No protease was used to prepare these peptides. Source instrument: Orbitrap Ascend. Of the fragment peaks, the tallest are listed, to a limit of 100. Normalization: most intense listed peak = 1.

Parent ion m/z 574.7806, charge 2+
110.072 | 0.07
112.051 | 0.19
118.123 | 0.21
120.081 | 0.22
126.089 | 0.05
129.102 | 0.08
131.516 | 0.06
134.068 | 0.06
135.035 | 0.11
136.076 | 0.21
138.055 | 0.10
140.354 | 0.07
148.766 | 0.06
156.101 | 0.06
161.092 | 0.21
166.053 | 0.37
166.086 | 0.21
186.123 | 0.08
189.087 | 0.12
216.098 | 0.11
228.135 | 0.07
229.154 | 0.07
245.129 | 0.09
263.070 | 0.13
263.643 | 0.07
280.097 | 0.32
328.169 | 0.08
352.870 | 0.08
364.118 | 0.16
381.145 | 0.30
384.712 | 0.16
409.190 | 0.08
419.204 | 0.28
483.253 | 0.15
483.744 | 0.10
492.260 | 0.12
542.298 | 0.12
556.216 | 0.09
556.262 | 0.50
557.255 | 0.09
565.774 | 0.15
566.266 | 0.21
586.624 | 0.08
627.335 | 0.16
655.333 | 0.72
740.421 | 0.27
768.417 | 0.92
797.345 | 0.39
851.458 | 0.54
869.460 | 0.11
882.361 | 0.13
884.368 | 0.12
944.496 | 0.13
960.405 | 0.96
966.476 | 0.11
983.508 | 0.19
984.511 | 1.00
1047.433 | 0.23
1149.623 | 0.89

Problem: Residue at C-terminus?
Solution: It is methionine (M).

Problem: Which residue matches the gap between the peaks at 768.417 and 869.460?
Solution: Gap 101.043: threonine (T), residue mass 101.048.

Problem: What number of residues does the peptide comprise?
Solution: Its length is 9 residues.

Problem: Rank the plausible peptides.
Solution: RFDHVITNM(+15.99) (99%)

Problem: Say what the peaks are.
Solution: 166.053 [y1+], 280.097 [y2+], 381.145 [y3+], 419.204 [b3+], 556.262 [b4+], 655.333 [b5+], 328.169 [b5++], 768.417 [b6+], 384.712 [b6++], 869.460 [b7+], 983.508 [b8+], 492.260 [b8++], 216.098 [y2-CH4SO+], 263.070 [y2-NH3+], 364.118 [y3-NH3+], 851.458 [b7-H2O+], 966.476 [b8-NH3+], 483.253 [b8-H2O++], 483.744 [b8-NH3++], 627.335 [a5+], 740.421 [a6+], 565.774 [precursor-H2O++], 566.266 [precursor-NH3++], 110.072 [imm H], 120.081 [imm F]

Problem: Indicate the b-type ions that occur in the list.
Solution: b3, b4, b5, b6, b7 and b8.

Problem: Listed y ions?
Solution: y1, y2 and y3.

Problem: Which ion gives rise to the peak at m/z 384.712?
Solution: Peak m/z 384.712 -> b6++: the first 6 residues (RFDHVI), charge 2+.